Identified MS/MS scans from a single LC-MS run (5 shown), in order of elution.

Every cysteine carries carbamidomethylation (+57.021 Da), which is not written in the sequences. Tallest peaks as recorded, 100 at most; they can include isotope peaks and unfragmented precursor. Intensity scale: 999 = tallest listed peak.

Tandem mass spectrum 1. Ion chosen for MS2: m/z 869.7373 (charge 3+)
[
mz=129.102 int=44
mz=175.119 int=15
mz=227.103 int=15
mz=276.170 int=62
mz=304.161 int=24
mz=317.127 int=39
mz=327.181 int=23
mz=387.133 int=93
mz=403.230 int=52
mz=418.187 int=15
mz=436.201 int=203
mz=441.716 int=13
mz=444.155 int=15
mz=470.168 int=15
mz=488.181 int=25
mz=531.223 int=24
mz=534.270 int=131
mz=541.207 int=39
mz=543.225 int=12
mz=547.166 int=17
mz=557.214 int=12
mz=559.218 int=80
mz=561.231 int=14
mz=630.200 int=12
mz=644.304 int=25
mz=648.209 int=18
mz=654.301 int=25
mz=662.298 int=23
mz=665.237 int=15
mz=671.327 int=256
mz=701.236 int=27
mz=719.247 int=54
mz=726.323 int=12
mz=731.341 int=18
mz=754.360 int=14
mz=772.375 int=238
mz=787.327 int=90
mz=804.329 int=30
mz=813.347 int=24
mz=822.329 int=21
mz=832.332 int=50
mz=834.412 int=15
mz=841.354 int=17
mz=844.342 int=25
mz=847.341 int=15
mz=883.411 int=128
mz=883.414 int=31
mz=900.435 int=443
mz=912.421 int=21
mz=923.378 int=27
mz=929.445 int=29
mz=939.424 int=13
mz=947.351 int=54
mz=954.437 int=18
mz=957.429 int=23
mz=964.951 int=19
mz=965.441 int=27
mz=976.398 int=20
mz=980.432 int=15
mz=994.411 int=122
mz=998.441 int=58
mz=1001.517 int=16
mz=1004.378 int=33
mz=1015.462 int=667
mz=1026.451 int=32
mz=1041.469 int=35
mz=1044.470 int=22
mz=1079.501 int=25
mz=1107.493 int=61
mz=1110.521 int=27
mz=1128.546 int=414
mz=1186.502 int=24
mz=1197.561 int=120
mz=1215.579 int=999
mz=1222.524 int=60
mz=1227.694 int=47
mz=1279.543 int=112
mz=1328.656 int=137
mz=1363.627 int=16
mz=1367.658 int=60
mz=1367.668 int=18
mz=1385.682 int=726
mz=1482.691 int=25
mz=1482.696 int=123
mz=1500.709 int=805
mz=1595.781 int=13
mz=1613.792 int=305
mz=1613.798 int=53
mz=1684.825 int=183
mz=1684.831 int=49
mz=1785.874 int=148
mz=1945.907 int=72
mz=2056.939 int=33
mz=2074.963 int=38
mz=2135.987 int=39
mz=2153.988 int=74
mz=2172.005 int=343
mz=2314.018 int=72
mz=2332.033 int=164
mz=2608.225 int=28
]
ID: FKCPECTAIDGLSLDQTHMVER
Chance of being right: 0.99
Precursor error: -1.0 ppm | Protein match: Exostosin-2 (EXT2, Q93063) | Protein's organism: Homo sapiens | Measured neutral mass: 2606.190 Da
Fragment annotation: 175.119 y1, 227.103 int. PE, 276.170 b2, 304.161 y2, 387.133 int. CPE, 403.230 y3, 418.187 b3-18, 436.201 b3, 441.716 y7-18(2+), 488.181 int. PECT, 534.270 y4, 547.166 int. CPEC, 559.218 int. PECTA, 654.301 y5-17, 662.298 b5, 671.327 y5, 754.360 y6-18, 772.375 y6, 822.329 b6, 834.412 y15-17(2+), 883.411 y7-17, 900.435 y7, 923.378 b7, 964.951 y17-17(2+), 976.398 b8-18, 994.411 b8, 998.441 y8-17, 1015.462 y8, 1079.501 a9, 1107.493 b9, 1128.546 y9, 1197.561 y10-18, 1215.579 y10, 1222.524 b10, 1279.543 b11, 1328.656 y11, 1367.668 y12-18, 1385.682 y12, 1482.696 y13-18, 1500.709 y13, 1595.781 y14-18, 1613.798 y14, 1684.831 y15, 1785.874 y16, 1945.907 y17, 2074.963 y18, 2153.988 y19-18, 2172.005 y19, 2314.018 y20-18, 2332.033 y20

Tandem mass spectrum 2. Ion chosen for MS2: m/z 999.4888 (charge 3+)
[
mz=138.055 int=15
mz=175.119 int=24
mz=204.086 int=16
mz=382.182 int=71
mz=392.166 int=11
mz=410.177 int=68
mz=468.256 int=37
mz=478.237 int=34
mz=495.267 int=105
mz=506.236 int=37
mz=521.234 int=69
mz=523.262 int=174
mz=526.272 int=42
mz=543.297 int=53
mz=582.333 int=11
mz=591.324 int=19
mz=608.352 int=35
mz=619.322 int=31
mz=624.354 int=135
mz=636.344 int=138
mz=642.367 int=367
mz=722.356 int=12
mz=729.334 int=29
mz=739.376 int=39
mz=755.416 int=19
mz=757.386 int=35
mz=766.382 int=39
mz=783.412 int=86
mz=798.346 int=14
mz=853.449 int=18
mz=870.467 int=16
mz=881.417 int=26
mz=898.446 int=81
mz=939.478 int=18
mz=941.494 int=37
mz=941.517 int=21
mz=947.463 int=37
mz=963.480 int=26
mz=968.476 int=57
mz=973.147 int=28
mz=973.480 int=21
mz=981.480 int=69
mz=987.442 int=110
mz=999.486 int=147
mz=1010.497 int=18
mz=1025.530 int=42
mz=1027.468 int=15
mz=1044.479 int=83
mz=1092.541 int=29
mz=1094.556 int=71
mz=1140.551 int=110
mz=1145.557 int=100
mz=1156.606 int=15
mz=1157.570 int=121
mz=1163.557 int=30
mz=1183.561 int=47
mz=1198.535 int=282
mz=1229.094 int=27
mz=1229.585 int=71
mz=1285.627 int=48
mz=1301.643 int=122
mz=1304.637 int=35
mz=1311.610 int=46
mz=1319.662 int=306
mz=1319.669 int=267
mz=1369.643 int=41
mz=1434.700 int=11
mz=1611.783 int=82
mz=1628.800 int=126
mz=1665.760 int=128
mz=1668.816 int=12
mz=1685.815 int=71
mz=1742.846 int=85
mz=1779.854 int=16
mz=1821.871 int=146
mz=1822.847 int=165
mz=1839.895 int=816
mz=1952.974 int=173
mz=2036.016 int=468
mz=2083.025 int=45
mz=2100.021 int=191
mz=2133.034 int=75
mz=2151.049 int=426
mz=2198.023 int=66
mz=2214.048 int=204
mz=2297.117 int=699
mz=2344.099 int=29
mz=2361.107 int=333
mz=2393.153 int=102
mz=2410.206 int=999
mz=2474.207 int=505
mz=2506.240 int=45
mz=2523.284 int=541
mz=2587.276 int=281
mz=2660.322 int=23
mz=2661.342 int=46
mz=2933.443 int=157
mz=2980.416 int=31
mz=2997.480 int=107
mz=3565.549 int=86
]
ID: GTNHLLFNM(+15.99)LPGGPPDYNTALDVPRDR
Chance of being right: 0.90
Precursor error: -5.5 ppm | Protein match: Exostosin-2 (EXT2, Q93063) | Protein's organism: Homo sapiens | Measured neutral mass: 2995.445 Da
Fragment annotation: 175.119 y1, 382.182 a4, 392.166 b4-18, 410.177 b4, 468.256 int. DVPR, 495.267 a5, 506.236 b5-17, 521.234 int. PGGPPD, 523.262 b5, 526.272 y4-17, 543.297 y4, 608.352 a6, 619.322 b6-17, 624.354 y5-18, 636.344 b6, 642.367 y5, 739.376 y6-18, 755.416 a7, 757.386 y6, 766.382 y13(2+), 783.412 b7, 853.449 y7-17, 870.467 y7, 941.517 y8, 968.476 y18-17(2+), 999.486 parent(3+), 1025.530 y9-17, 1027.468 b9-17, 1044.479 b9, 1140.551 b10-17, 1156.606 y10, 1157.570 b10, 1229.094 y22-17(2+), 1229.585 y22-17(2+) isotope, 1285.627 y23-17(2+), 1301.643 y11-18, 1319.669 y11, 1434.700 y12, 1611.783 y14-17, 1628.800 y14, 1668.816 y15-17, 1685.815 y15, 1742.846 y16, 1821.871 y17-18, 1822.847 b17-18, 1839.895 y17, 1952.974 y18, 2036.016 y19-64, 2100.021 y19, 2214.048 y20, 2297.117 y21-64, 2344.099 y21-17, 2361.107 y21, 2410.206 y22-64, 2474.207 y22, 2523.284 y23-64, 2587.276 y23

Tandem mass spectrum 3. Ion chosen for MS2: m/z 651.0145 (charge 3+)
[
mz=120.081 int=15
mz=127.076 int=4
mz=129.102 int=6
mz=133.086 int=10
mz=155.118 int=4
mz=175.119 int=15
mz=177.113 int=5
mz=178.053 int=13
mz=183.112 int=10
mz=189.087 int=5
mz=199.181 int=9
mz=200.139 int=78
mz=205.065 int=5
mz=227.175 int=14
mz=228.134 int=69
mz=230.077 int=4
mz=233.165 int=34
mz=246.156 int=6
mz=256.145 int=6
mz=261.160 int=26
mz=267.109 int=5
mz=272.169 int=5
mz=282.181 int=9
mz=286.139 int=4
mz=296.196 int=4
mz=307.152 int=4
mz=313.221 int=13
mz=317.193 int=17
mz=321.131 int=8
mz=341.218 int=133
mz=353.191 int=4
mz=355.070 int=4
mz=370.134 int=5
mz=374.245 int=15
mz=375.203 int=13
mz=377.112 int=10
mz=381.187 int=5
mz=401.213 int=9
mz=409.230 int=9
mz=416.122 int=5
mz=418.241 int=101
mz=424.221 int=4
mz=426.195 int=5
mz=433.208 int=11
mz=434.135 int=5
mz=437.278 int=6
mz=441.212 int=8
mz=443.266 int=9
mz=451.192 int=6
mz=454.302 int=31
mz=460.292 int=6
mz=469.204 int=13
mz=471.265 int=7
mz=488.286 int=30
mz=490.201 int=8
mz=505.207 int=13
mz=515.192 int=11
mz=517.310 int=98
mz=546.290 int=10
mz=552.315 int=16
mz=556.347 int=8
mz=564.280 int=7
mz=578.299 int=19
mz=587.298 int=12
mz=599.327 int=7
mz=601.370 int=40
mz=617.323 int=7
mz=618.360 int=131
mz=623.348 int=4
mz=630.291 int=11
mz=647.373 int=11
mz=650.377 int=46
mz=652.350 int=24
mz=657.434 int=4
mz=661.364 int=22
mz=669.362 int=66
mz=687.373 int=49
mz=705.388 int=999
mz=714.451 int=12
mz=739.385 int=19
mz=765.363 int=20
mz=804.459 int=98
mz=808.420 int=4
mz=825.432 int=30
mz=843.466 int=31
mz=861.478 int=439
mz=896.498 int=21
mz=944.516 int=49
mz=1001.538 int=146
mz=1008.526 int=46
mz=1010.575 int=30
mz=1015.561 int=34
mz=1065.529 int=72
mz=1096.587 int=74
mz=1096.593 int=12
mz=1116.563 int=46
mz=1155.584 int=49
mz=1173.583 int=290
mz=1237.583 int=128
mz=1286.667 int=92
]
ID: NLIIFLGDGM(+15.99)GVSTVTAAR
Chance of being right: 0.99
Precursor error: -1.4 ppm | Measured neutral mass: 1950.022 Da
Fragment annotation: 120.081 Imm-F, 175.119 y1, 189.087 int. ST, 199.181 int. LI-28, 200.139 a2, 205.065 int. GM(+15.99), 227.175 int. LI, 228.134 b2, 230.077 int. GDG, 233.165 int. IF-28, 246.156 y2, 261.160 int. IF, 286.139 int. LGD, 313.221 a3, 317.193 y3, 341.218 b3, 374.245 int. IIF, 377.112 int. GDGM(+15.99), 401.213 y4-17, 418.241 y4, 433.208 int. FLGD, 437.278 b4-17, 454.302 b4, 517.310 y5, 601.370 b5, 618.360 y6, 687.373 y7-18, 705.388 y7, 714.451 b6, 804.459 y8, 843.466 y9-18, 861.478 y9, 944.516 y10-64, 1001.538 y11-64, 1065.529 y11, 1116.563 y12-64, 1173.583 y13-64, 1237.583 y13, 1286.667 y14-64

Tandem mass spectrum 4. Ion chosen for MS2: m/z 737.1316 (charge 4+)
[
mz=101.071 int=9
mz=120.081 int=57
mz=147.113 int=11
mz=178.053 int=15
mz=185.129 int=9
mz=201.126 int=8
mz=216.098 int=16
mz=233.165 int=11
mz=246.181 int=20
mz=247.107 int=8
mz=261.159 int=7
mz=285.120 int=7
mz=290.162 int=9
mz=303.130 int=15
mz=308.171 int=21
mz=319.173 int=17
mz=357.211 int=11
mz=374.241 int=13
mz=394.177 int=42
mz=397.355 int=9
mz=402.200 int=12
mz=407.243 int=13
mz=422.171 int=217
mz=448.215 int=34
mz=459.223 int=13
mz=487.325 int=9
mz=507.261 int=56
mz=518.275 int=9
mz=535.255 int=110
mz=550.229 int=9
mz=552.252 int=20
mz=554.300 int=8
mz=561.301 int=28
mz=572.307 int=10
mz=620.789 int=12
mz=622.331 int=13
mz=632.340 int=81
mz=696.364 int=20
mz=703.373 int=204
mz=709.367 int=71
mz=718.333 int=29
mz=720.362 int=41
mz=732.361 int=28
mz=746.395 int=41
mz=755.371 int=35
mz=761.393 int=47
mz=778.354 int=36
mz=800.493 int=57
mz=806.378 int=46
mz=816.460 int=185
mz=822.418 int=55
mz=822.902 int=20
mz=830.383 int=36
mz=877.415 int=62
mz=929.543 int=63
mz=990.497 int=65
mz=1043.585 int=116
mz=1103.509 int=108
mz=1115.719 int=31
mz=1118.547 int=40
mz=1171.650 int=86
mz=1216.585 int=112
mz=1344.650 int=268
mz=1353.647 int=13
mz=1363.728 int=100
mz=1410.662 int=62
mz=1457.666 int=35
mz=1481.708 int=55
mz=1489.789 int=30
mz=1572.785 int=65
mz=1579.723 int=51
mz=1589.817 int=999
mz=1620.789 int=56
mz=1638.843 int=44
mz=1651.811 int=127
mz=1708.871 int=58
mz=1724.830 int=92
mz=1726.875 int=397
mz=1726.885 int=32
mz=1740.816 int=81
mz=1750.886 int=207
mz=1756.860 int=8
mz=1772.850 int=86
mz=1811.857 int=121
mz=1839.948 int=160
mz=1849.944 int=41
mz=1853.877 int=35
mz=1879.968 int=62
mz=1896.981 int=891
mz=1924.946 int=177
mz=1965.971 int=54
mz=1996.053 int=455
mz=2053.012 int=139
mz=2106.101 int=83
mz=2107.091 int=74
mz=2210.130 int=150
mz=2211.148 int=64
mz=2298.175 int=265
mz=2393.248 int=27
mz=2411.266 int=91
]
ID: (-17.03)-QYFLLSSQVGLHPEYREDLEALQVK
Chance of being right: 0.99
Precursor error: +0.1 ppm | Protein match: Exostosin-2 (EXT2, Q93063) | Protein's organism: Homo sapiens | Measured neutral mass: 2944.497 Da
Fragment annotation: 101.071 Imm-Q, 120.081 Imm-F, 147.113 y1, 185.129 int. AL, 216.098 int. SQ, 233.165 int. FL-28, 246.181 y2, 247.107 a2, 261.159 int. FL, 285.120 int. SSQ-18, 303.130 int. SSQ, 308.171 int. GLH, 357.211 y3-17, 374.241 y3, 394.177 a3, 402.200 int. SSQV, 407.243 int. VGLH, 422.171 b3, 487.325 y4, 507.261 a4, 535.255 b4, 800.493 y7, 1363.728 y11, 1572.785 y13-17, 1589.817 y13, 1708.871 y14-18, 1726.875 y14, 1839.948 y15, 1879.968 y16-17, 1896.981 y16, 1996.053 y17, 2106.101 y18-18, 2107.091 y18-18 isotope, 2298.175 y20, 2393.248 y21-18, 2411.266 y21

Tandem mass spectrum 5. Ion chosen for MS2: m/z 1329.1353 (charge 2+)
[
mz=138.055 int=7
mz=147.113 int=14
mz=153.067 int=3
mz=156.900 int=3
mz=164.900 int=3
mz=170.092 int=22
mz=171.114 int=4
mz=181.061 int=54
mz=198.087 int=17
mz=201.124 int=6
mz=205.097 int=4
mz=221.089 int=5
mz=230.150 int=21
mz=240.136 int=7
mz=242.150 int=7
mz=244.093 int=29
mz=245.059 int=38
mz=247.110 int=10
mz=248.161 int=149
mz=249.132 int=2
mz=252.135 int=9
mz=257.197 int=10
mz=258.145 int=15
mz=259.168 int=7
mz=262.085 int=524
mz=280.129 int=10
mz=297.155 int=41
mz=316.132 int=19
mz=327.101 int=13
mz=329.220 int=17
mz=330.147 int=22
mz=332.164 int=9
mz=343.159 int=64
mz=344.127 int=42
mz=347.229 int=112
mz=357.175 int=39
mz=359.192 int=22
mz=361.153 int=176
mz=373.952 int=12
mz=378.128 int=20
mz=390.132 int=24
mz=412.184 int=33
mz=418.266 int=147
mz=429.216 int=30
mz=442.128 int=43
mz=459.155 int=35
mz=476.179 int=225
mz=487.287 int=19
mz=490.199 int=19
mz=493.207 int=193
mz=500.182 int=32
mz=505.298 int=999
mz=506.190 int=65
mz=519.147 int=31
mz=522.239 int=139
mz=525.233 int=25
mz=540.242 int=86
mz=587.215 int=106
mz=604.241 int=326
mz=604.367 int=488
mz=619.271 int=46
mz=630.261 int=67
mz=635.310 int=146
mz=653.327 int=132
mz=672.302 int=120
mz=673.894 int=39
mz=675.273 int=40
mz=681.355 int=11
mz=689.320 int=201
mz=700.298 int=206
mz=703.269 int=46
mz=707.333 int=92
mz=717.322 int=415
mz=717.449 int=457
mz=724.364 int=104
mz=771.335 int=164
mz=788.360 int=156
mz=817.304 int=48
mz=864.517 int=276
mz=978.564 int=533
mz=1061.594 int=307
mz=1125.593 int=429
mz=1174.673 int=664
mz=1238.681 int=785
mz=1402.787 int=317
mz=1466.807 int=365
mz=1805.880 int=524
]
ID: NM(+15.99)VDQLANCEDILM(+15.99)NFLVSAVTK
Chance of being right: 0.99
Precursor error: +0.5 ppm | Protein match: Exostosin-1 (EXT1, Q16394) | Protein's organism: Homo sapiens | Measured neutral mass: 2656.256 Da
Fragment annotation: 147.113 y1, 171.114 int. AV, 198.087 b2-64, 201.124 int. VT, 230.150 y2-18, 240.136 int. VSA-18, 242.150 int. QL, 244.093 int. DQ, 245.059 b2-17, 247.110 int. M(+15.99)V, 248.161 y2, 258.145 int. VSA, 262.085 b2, 297.155 b3-64, 329.220 y3-18, 343.159 int. VDQ, 344.127 b3-17, 347.229 y3, 357.175 int. DQL, 359.192 int. SAVT, 361.153 b3, 412.184 b4-64, 418.266 y4, 459.155 b4-17, 476.179 b4, 487.287 y5-18, 490.199 int. M(+15.99)VDQ, 505.298 y5, 519.147 int. NCED, 522.239 int. LM(+15.99)NF, 540.242 b5-64, 587.215 b5-17, 604.241 b5, 604.367 y6, 653.327 b6-64, 700.298 b6-17, 717.322 b6, 717.449 y7, 724.364 b7-64, 771.335 b7-17, 788.360 b7, 864.517 y8, 978.564 y9, 1061.594 y10-64, 1125.593 y10, 1238.681 y11, 1402.787 y13-64

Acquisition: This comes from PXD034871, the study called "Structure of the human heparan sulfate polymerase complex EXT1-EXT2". organism=Homo sapiens. Quality control of a purified recombinant human EXT1-EXT2 heparan sulfate polymerase complex, secreted from FreeStyle 293-F cells, before cryo-EM structure determination. A single proteomic run of the purified protein was made to confirm its composition. Sample conditions: strain: FreeStyle 293-F; material: purified recombinant protein complex (EXT1-EXT2); genotype: co-expression of N-terminally truncated EXT1 and EXT2 (His-tagged, secreted); extract: in-gel trypsin digest. Protease for the digest: trypsin. The instrument was Q Exactive.